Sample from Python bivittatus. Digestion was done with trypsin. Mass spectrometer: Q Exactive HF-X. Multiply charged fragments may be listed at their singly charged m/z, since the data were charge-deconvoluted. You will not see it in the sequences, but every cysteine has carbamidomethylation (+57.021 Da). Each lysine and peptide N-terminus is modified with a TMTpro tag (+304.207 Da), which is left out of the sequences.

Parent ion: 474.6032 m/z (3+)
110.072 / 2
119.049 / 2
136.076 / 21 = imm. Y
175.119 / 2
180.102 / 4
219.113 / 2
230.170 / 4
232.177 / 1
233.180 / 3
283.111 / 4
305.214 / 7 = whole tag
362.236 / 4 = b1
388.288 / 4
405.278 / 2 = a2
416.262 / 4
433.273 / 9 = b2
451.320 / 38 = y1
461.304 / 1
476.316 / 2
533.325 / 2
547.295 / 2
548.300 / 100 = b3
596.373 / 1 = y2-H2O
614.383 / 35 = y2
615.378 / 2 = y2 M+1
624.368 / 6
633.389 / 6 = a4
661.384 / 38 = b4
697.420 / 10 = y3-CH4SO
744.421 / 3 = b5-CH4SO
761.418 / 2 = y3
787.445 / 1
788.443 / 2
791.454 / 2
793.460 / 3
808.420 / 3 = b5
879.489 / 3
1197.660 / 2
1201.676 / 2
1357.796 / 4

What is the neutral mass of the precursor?
Multiplying (m/z − 1.00728) by 3 gives a neutral mass of 1420.788 Da.

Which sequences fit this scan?
GADIM(ox)YK, 99%

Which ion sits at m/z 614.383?
The ion at m/z 614.383 is y2, corresponding to the last 2 residues (YK), charge 1+.

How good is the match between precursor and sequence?
The mass error is -0.3 ppm, as the calculated m/z is 474.6033.

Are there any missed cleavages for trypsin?
None present.

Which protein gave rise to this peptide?
ADP/ATP translocase (SLC25A4, A0A9F2KVX0), residues 246 to 252.